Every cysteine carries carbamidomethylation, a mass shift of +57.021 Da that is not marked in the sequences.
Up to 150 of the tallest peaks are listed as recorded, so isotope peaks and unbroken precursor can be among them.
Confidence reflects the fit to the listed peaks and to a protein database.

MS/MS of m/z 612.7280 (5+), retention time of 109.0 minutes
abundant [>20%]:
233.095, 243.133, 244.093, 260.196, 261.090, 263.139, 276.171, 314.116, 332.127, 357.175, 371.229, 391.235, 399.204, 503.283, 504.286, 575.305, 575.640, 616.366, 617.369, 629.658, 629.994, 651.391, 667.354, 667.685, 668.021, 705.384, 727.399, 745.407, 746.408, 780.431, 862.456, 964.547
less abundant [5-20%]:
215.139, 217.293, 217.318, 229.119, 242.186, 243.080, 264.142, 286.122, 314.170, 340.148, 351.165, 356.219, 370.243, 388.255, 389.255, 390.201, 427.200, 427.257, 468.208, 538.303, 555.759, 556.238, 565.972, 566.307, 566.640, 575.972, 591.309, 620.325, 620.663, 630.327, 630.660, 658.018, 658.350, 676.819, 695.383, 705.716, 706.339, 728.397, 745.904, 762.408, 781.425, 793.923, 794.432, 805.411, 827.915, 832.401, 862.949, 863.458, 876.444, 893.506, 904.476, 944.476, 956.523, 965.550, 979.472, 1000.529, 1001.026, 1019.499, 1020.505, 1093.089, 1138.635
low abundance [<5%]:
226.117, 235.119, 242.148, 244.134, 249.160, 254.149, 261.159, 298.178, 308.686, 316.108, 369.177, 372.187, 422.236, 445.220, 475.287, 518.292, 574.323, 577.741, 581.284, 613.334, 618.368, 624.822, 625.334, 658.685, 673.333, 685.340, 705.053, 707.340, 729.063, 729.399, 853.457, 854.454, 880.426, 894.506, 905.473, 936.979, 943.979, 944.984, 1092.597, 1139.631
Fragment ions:
ion	m/z
y2	260.20
y3	388.26
y4	503.28
y5	616.37
y5^2+	308.69
y6	745.41
y7	876.44
b2	242.19
b5	591.31
b6	706.34
b7	805.41
b8	904.48
b9	1019.50
b11^2+	624.82
b15^2+	793.92
b16^2+	862.46
b16^3+	575.31
b17^2+	943.98
b17^3+	629.66
b18^2+	1000.53
b18^3+	667.35
b19^3+	705.05
b20^2+	1092.60
y3-H2O	370.24
y3-NH3	371.23
y6-H2O	727.40
b16-H2O^2+	853.46
EL-CO internal	215.14
LD internal	229.12
ME-CO internal	233.10
PH internal	235.12
QL internal	242.15
ME-H2O internal	243.08
EL internal	243.13
DQ internal	244.09
ME internal	261.09
AME-H2O internal	314.12
DVV internal	314.17
AME internal	332.13
LDQ internal	357.18
PHYILA internal	695.38
EL internal 13C	244.13
y4 13C	504.29
b16^3+ 13C	575.64
b16^3+ 13C2	575.97
y5 13C	617.37
y5 13C2	618.37
b17^3+ 13C	629.99
b17^3+ 13C2	630.33
b17^3+ 13C3	630.66
b18^3+ 13C	667.69
b18^3+ 13C2	668.02
b6 13C	707.34
y6-H2O 13C	728.40
y6-H2O 13C2	729.40
y6 13C	746.41
b8 13C	905.47
b17^2+ 13C	944.48
b17^2+ 13C2	944.98
b18^2+ 13C	1001.03
b9 13C	1020.51
Best hit: KLSFDDVVDKTGIAPHYILAMELDQLK, secure
Chemical formula: C139H223N33O42S
Theoretical neutral mass: 3058.6049 Da
Explained intensity: 62%
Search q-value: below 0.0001
Protein: Helix-turn-helix domain-containing protein (IGS65_007530, A0AAX1K288)
Location: 16-42
Precursor neutral mass: 3058.604 Da
Stretches of unproven order: K1-L2, S3-D5, K10-T11, G12-P15, L26-K27

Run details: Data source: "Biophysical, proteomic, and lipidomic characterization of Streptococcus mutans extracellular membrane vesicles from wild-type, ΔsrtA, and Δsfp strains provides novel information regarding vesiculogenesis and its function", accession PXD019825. The biological material was derived from Streptococcus mutans serotype C. Sample details: material: cytoplasmic membrane; medium: Terleckyj defined medium; genotype: srtA deletion. enzyme=trypsin. Tandem mass spectra were obtained on Q Exactive HF.